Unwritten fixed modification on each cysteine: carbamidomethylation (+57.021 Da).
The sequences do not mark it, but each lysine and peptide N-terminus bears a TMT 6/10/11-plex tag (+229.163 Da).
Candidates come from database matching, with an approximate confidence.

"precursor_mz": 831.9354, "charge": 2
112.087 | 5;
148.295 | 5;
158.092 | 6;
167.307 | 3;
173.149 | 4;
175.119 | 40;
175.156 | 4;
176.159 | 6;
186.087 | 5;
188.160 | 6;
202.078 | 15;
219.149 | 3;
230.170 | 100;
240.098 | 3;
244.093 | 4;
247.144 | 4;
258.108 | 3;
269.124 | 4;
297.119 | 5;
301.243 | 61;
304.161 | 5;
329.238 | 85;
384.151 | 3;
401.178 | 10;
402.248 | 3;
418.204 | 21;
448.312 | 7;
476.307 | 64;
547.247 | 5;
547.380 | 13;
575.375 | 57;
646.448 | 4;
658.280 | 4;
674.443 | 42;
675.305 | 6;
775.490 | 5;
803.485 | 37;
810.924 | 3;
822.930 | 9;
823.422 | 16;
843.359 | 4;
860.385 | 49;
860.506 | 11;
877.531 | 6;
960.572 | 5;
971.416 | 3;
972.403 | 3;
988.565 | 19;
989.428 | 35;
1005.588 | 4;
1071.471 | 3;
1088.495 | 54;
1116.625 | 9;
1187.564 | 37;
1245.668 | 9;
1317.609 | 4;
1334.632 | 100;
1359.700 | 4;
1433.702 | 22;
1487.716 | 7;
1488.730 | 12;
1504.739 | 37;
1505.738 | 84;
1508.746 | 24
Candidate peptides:
1) VFVVEGQQENER: 99%
Modifications: only the fixed ones; Formula: C69[13C]4H116N19[15N]O24; Calculated monoisotopic mass: 1661.8576 Da; Backbone bonds with an ion: 11 of 11; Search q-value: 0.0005; Stretches of unproven order: none
Ions assigned:
| m/z | ion |
|---|---|
| 112.087 | imm R-NH3 |
| 158.092 | y_1-NH3 |
| 175.119 | y_1 |
| 186.087 | int. GQ |
| 219.149 | int. FV-CO |
| 230.170 | tag ion |
| 240.098 | int. QE-H2O |
| 244.093 | int. EN |
| 247.144 | int. FV |
| 258.108 | int. QE |
| 301.243 | a_1 |
| 304.161 | y_2 |
| 329.238 | b_1 |
| 401.178 | y_3-NH3 |
| 418.204 | y_3 |
| 448.312 | a_2 |
| 476.307 | b_2 |
| 547.247 | y_4 |
| 547.380 | a_3 |
| 575.375 | b_3 |
| 646.448 | a_4 |
| 658.280 | y_5-NH3 |
| 674.443 | b_4 |
| 675.305 | y_5 |
| 775.490 | a_5 |
| 803.485 | b_5 |
| 822.930 | prec-H2O^2 |
| 823.422 | prec-NH3^2 |
| 843.359 | y_7-NH3 |
| 860.385 | y_7 |
| 860.506 | b_6 |
| 960.572 | a_7 |
| 971.416 | y_8-H2O |
| 972.403 | y_8-NH3 |
| 988.565 | b_7 |
| 989.428 | y_8 |
| 1071.471 | y_9-NH3 |
| 1088.495 | y_9 |
| 1116.625 | b_8 |
| 1187.564 | y_10 |
| 1245.668 | b_9 |
| 1317.609 | y_11-NH3 |
| 1334.632 | y_11 |
| 1359.700 | b_10 |

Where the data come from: Sample: Chryseobacterium sp. P567. Conditions of this sample: strain: WX1; material: cells; time: 24 h; medium: doxycycline degradation medium. Protein cleavage by trypsin. Precursors were fragmented using HCD; instrument: Orbitrap Exploris 480.